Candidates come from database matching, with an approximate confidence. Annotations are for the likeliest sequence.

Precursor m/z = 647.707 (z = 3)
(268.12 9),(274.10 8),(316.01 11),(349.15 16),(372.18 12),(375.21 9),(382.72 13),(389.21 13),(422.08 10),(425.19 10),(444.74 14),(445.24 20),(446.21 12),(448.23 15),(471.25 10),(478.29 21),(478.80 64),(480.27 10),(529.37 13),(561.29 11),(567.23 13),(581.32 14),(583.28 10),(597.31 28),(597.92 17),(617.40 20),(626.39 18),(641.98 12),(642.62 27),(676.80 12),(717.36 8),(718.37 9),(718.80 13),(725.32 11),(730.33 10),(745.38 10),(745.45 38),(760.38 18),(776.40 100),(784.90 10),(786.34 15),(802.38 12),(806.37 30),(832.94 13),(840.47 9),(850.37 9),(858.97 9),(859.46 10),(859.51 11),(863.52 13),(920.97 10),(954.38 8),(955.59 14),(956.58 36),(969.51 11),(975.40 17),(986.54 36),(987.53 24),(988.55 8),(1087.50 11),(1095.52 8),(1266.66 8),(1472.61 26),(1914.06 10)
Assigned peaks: internal-ESG (274.10); internal-PHNV (448.23); y_9++ (478.29); y_5 (529.37); y_7 (745.45); b_7 (776.40); b_16-NH3++ (832.94); y_16++ (863.52); y_9 (955.59); b_9-NH3 (969.51); b_9 (986.54)
Top hit: SQIPHNVPLPLESGLVLK (probable, 90%)
Modified residues: none; Elemental formula: C89H149N23O25; Monoisotopic mass: 1940.1095 Da; Share of listed intensity explained: 27%; Cleavages seen: 5 of 17; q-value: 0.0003; Source protein: SPATA31 subfamily H member 1 (Spata31h1, A0A1W2P6U8); Protein positions: 4249-4266; Order taken from the database: S1-Q2, I3-V7, P8-L9, P10-L11, E12-S13, G14-K18

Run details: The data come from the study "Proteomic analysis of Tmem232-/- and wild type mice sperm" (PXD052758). Biological source: Mus musculus. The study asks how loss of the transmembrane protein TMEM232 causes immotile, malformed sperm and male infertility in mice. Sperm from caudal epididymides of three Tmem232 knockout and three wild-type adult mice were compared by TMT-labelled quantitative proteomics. Recorded for this sample: material: sperm from caudal epididymis; time: 8 weeks old; multiplexed genotypes: Tmem232 knockout and wild type. The proteins underwent trypsin digestion. Measurements were performed with timsTOF Pro as the instrument. These are deconvoluted peaks, so an ion of higher charge, the precursor included, can appear at its 1+ m/z.